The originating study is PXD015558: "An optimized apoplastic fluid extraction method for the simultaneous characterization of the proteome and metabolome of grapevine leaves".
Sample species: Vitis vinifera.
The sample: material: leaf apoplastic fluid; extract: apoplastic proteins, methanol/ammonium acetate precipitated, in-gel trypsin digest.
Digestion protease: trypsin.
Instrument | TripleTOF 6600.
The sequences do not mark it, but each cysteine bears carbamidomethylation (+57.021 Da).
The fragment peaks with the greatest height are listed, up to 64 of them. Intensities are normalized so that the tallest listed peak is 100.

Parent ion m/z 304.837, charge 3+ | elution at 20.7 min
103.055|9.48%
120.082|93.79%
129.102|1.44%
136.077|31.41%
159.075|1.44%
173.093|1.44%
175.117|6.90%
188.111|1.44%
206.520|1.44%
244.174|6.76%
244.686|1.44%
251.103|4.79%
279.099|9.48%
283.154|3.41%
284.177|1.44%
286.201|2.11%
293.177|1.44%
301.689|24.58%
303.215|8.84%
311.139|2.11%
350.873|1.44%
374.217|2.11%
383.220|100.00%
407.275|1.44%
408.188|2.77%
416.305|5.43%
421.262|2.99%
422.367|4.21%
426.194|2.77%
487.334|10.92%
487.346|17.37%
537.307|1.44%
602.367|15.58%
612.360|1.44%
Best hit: FYDAIKR - 99%
Mods: none | Molecular formula: C43H65N11O11 | Calculated mass: 911.4865 Da | Matched intensity: 85% | Bond coverage: 6 of 6 | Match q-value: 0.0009 | Observed mass: 911.489 Da | Residues whose order the peaks leave open: none
Ions assigned: y1 (175.117) | y2 (303.215) | y3 (416.305) | y4 (487.334) | y4 2+ (244.174) | y5 (602.367) | y5 2+ (301.689) | y6 2+ (383.220) | b2 (311.139) | y5-NH3 2+ (293.177) | y6-H2O 2+ (374.217) | a2 (283.154) | internal-YD-CO (251.103) | internal-YD (279.099) | Imm-F (120.082) | Imm-Y (136.077)